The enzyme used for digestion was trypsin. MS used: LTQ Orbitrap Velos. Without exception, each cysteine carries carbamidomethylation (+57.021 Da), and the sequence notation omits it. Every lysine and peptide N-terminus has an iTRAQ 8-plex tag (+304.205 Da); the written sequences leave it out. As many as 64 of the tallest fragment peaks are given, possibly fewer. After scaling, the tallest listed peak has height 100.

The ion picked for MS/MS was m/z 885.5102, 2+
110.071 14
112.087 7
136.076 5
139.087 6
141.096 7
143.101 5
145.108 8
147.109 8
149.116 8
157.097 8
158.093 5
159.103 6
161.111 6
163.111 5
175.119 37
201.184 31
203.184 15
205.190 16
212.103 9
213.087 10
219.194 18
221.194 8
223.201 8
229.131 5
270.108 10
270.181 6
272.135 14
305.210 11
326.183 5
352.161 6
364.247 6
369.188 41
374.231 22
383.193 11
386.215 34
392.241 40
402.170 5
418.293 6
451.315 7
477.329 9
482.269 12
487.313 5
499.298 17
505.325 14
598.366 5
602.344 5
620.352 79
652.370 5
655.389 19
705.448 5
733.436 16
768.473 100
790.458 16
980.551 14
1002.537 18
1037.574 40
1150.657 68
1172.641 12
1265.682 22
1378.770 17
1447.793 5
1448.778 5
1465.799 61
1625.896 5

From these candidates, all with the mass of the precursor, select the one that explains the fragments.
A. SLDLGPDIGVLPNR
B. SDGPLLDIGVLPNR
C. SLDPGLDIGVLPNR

Answer A: SLDLGPDIGVLPNR. Matched b and y ions by option: 18 for A, 10 for B and 14 for C.

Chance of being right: 0.99
Fragment assignments:
y1+: 175.119
y3+: 386.215
y4+: 499.298
y5+: 598.366
y6+: 655.389
y7+: 768.473
y9+: 980.551
y10+: 1037.574
y11+: 1150.657
y12+: 1265.682
y13+: 1378.770
b1+: 392.241
b2+: 505.325
b3+: 620.352
b4+: 733.436
b5+: 790.458
b7+: 1002.537
b9+: 1172.641
y1-NH3+: 158.093
y2-NH3+: 272.135
y3-NH3+: 369.188
y4-NH3+: 482.269
b2-H2O+: 487.313
b3-H2O+: 602.344
a1+: 364.247
a2+: 477.329
a4+: 705.448
int. GV: 157.097
int. PN: 212.103
int. PD: 213.087
int. GPD: 270.108
int. IGV: 270.181
int. DLGP: 383.193
immonium R-NH3: 112.087
cleaved tag: 305.210